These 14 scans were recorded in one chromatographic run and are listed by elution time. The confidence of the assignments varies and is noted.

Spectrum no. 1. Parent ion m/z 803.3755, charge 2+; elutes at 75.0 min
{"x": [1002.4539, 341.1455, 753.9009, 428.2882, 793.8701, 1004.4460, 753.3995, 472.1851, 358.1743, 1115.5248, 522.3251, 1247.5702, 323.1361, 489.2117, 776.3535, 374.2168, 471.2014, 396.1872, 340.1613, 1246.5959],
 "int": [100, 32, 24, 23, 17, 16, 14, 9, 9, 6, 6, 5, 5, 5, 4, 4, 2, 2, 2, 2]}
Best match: QTQMLPEGETDQAR with an M+2 precursor
Probability: 0.90
Backbone bonds with an ion: 6 of 13
Taxon: Pseudomonas putida
Residues whose order the peaks leave open: Q1-Q3, P6-E7, G8-T10, Q12-R14
Peak annotations:
- 374.2168: y3
- 776.3535: y7
- 1002.4539: y9
- 1246.5959: y11
- 358.1743: b3
- 489.2117: b4
- 1115.5248: b10
- 340.1613: b3-18
- 341.1455: b3-17
- 471.2014: b4-18
- 472.1851: b4-17
- 793.8701: precursor-17^2

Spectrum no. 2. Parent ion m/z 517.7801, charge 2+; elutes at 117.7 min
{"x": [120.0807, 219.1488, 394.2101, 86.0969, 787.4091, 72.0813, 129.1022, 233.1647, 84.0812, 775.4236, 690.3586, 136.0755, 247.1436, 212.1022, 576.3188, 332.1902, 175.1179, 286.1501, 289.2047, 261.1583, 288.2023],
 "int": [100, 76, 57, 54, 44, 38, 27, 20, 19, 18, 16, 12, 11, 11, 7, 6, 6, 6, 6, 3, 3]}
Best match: FVPNMLAGGK with an M+1 precursor
Probability: 0.99
Backbone bonds with an ion: 5 of 9
Taxon: Pseudomonas putida
Residues whose order the peaks leave open: F1-V2, M5-L6, G8-K10
Peak annotations:
- 261.1583: y3
- 332.1902: y4
- 576.3188: y6
- 690.3586: y7
- 787.4091: y8
- 394.2101: y8^2
- 247.1436: b2
- 129.1022: y1-18
- 219.1488: a2
- 212.1022: int(PN)
- 72.0813: imm(V)
- 84.0812: imm(K-17)
- 86.0969: imm(L/I)
- 120.0807: imm(F)

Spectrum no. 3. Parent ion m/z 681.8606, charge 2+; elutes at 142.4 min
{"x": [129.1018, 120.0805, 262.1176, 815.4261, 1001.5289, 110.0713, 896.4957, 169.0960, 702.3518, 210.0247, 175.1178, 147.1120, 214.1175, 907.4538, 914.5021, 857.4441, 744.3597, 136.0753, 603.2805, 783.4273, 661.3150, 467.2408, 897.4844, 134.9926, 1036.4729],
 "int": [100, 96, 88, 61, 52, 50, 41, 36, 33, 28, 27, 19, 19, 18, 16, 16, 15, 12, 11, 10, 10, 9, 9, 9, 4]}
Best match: FNVSVIVEQNGR with an M+1 precursor
Probability: 0.99
Backbone bonds with an ion: 7 of 11
Taxon: Pseudomonas putida
Residues whose order the peaks leave open: F1-N2, E8-G11
Peak annotations:
- 175.1178: y1
- 603.2805: y5
- 702.3518: y6
- 815.4261: y7
- 914.5021: y8
- 1001.5289: y9
- 262.1176: b2
- 896.4957: y8-18
- 897.4844: y8-17
- 214.1175: int(NV)
- 120.0805: imm(F)

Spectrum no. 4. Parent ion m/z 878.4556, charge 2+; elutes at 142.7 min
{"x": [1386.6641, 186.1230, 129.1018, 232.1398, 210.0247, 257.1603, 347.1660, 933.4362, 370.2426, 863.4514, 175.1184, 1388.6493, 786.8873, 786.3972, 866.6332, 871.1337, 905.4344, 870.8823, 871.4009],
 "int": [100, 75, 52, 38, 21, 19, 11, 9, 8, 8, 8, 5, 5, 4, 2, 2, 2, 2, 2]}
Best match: IAGKPENIVENMIN(+0.98)GR
Probability: 0.90
Backbone bonds with an ion: 6 of 15
Taxon: Pseudomonas putida
Residues whose order the peaks leave open: I1-A2, G3-K4, P5-I8, V9-I13
Peak annotations:
- 175.1184: y1
- 232.1398: y2
- 347.1660: y3
- 933.4362: y8
- 1386.6641: y12
- 786.3972: y14^2
- 370.2426: b4
- 186.1230: int(GK)
- 257.1603: int(AGK)

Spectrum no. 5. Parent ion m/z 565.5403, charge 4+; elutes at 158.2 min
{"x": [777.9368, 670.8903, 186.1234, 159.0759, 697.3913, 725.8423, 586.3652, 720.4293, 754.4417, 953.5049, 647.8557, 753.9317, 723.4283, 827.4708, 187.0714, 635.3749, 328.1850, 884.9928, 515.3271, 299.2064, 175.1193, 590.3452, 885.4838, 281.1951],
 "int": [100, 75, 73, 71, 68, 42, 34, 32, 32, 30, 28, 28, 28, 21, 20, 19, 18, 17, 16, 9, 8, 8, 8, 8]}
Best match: DASDTDVDVALNRLNKLNER with an M+1 precursor
Probability: 0.90
Backbone bonds with an ion: 8 of 19
Taxon: Pseudomonas putida
Residues whose order the peaks leave open: D1-A2, S3-T5, L11-E19
Peak annotations:
- 175.1193: y1
- 635.3749: y10^2
- 670.8903: y11^2
- 720.4293: y12^2
- 777.9368: y13^2
- 827.4708: y14^2
- 884.9928: y15^2
- 187.0714: b2
- 159.0759: a2

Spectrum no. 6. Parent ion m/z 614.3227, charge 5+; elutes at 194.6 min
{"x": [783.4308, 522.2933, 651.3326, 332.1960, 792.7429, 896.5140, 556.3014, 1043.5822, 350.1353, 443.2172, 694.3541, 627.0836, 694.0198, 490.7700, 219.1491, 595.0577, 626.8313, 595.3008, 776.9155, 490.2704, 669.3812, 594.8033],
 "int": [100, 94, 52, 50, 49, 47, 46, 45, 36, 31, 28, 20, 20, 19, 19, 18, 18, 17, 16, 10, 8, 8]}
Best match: SDFVIKPAQGAGGDGILVIADRFEDRYR with an M+2 precursor
Probability: 0.60
Next best: something unlisted (prob. 0.40)
Peak annotations:
- 443.2172: y6^2
- 776.9155: y12^2
- 651.3326: y17^3
- 694.0198: y19^3
- 792.7429: y22^3
- 350.1353: b3
- 694.3541: y19^3 isotope

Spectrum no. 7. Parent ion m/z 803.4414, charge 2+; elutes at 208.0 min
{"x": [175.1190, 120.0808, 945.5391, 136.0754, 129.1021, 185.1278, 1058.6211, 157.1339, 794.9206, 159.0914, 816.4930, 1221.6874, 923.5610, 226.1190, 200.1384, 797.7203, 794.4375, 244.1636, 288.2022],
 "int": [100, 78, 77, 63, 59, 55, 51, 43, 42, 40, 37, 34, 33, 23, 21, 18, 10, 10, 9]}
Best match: AIAEYLQ(+0.98)SNITLLR
Probability: 0.98
Backbone bonds with an ion: 7 of 13
Taxon: Pseudomonas putida
Residues whose order the peaks leave open: A1-I2, A3-E4, S8-L12
Peak annotations:
- 175.1190: y1
- 288.2022: y2
- 816.4930: y7
- 945.5391: y8
- 1058.6211: y9
- 1221.6874: y10
- 185.1278: b2
- 157.1339: a2
- 794.4375: precursor-18^2
- 794.9206: precursor-17^2
- 136.0754: imm(Y)

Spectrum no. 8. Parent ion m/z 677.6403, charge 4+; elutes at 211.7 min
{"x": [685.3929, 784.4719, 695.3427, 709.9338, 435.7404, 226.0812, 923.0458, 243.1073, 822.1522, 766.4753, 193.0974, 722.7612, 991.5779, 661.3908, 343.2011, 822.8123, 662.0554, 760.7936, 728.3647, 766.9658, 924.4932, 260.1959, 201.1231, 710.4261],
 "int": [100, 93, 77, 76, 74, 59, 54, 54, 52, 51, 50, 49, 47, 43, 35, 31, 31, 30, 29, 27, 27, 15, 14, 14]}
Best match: NQNALALHDVVIFYRVPAVVQVIK with an M+1 precursor
Probability: 0.80
Next best: NQN(+0.98)ALALHDVVIFYRVPAVVQVIK (prob. 0.05)
The extra dalton could be deamidation or an isotope peak.
Taxon: Pseudomonas putida
Peak annotations (top candidate):
- 260.1959: y2
- 709.9338: y12^2
- 766.4753: y13^2
- 923.0458: y16^2
- 991.5779: y17^2
- 661.3908: y17^3
- 722.7612: y19^3
- 822.1522: y22^3
- 243.1073: b2
- 226.0812: b2-17

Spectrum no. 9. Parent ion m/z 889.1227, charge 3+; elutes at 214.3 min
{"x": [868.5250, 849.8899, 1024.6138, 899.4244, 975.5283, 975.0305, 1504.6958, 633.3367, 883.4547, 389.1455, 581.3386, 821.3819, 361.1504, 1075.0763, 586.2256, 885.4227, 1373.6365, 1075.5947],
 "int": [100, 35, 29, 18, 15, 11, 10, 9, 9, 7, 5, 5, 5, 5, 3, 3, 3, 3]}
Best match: AN(-17.03)GYQSLHTTLFGMHGVPIEIQIR
Probability: 0.35
Next best: something unlisted (prob. 0.65)
Peak annotations:
- 868.5250: y7
- 1024.6138: y9
- 581.3386: y10^2
- 975.0305: y17^2
- 1075.0763: y19^2
- 389.1455: b4
- 1373.6365: b13
- 1504.6958: b14
- 821.3819: b15^2
- 849.8899: b16^2
- 899.4244: b17^2
- 586.2256: b6-18
- 361.1504: a4
- 883.4547: precursor-17^3
- 975.5283: y17^2 isotope

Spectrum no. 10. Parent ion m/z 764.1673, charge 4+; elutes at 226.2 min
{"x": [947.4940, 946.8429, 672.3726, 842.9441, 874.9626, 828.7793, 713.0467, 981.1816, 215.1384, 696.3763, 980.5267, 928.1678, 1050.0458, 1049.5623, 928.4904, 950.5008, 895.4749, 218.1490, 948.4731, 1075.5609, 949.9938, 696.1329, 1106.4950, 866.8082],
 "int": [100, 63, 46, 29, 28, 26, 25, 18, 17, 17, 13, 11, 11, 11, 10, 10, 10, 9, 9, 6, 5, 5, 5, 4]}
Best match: LTGPSLSSLVAKVDPAADAALKADLEATEAK with an M+1 precursor
Probability: 0.90
Backbone bonds with an ion: 10 of 30
Taxon: Pseudomonas putida
Residues whose order the peaks leave open: S5-L6, S7-V10, A11-K12, V13-D14, P15-L21, K22-E29, A30-K31
Peak annotations:
- 218.1490: y2
- 1075.5609: y10
- 842.9441: y17^2
- 949.9938: y19^2
- 1049.5623: y21^2
- 828.7793: y25^3
- 895.4749: y27^3
- 696.1329: y28^4
- 946.8429: y29^3
- 980.5267: y30^3
- 215.1384: b2
- 950.5008: y19^2 isotope

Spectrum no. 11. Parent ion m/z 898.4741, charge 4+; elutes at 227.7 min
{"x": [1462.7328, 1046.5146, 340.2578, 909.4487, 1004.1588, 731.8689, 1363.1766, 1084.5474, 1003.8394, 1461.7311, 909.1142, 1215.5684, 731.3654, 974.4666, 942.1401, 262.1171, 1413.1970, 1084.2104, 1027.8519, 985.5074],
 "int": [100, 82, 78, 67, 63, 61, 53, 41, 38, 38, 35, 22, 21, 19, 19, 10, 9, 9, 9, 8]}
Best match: IIILGAGQVGGTLAEHLASEAN(+0.98)DITVVDTDGDRLR
Probability: 0.30
Next best: IIILGAGQVGGTLAEHLASEANDITVVDTDGDRLR with an M+1 precursor (prob. 0.20); something unlisted (prob. 0.50)
The extra dalton could be deamidation or an isotope peak.
Peak annotations (top candidate):
- 731.3654: y6
- 1046.5146: y9
- 974.4666: y18^2
- 909.4487: y26^3
- 1413.1970: y27^2
- 1004.1588: y29^3
- 1027.8519: y30^3
- 1084.5474: y32^3
- 340.2578: b3

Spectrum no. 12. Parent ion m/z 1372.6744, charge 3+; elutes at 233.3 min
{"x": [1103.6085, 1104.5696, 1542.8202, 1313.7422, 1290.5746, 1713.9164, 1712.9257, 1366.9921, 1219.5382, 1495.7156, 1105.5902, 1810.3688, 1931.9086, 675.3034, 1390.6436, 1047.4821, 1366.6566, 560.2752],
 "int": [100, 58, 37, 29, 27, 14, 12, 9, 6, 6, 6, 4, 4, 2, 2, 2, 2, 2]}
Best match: QLQQGGEADVRIEGLSFGLWLNGEQVADGPQFDNAEAR with an M+1 precursor
Probability: 0.45
Next best: QLQQGGEADVRIEGLSFGLWLN(+0.98)GEQVADGPQFDNAEAR (prob. 0.15); SGTLTYEAVKQTTDAGFGQSTC(+57.02)VGIGGDPIPGSNFIDILK with an M+1 precursor (prob. 0.10); something unlisted (prob. 0.30)
Peak annotations (top candidate):
- 560.2752: y5
- 675.3034: y6
- 1047.4821: y9
- 1219.5382: y11
- 1290.5746: y12
- 1366.6566: precursor-17^3
- 1366.9921: precursor-17^3 isotope

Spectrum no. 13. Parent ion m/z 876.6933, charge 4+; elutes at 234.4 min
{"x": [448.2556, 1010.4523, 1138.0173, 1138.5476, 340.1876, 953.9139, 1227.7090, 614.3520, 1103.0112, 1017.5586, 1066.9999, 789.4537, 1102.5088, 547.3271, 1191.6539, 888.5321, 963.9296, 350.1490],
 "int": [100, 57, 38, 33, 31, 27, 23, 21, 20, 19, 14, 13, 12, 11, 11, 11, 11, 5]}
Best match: YWLGKVEDENAGHDYELIAAPLEVELVPGFK with an M+2 precursor
Probability: 0.90
Backbone bonds with an ion: 11 of 30
Taxon: Pseudomonas putida
Residues whose order the peaks leave open: Y1-W2, L3-E16, P21-L22, E25-L26, P28-K31
Peak annotations:
- 448.2556: y4
- 547.3271: y5
- 789.4537: y7
- 888.5321: y8
- 1017.5586: y9
- 1227.7090: y11
- 614.3520: y11^2
- 350.1490: b2
- 953.9139: b16^2
- 1010.4523: b17^2
- 1066.9999: b18^2
- 1102.5088: b19^2
- 1138.0173: b20^2
- 340.1876: int(PLE)
- 1103.0112: b19^2 isotope

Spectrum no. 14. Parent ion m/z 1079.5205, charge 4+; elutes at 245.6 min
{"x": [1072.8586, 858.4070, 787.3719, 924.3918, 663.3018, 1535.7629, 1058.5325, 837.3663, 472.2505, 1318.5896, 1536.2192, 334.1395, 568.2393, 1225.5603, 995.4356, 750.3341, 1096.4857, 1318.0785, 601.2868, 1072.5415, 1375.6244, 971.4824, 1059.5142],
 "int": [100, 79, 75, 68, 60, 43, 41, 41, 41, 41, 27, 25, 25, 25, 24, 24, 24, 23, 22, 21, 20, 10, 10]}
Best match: DTLRLEAGMNLYGQDIDENHTPLTSNLGWSIAWEPAER with an M+2 precursor
Probability: 0.45
Next best: something unlisted (prob. 0.55)
Peak annotations:
- 472.2505: y4
- 601.2868: y5
- 787.3719: y6
- 858.4070: y7
- 971.4824: y8
- 1058.5325: y9

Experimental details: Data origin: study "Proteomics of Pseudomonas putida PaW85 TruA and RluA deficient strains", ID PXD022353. This one is from Pseudomonas putida KT2440. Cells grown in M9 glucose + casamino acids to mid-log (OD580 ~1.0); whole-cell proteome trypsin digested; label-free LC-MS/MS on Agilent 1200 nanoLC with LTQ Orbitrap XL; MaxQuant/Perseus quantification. The sample: strain: PaW85 (KT2440 isogenic); material: whole cells; genotype: wild type; medium: M9 glucose + casamino acids; time: mid-log phase. The protein sample was treated with trypsin for digestion. Which instrument? LTQ Orbitrap XL.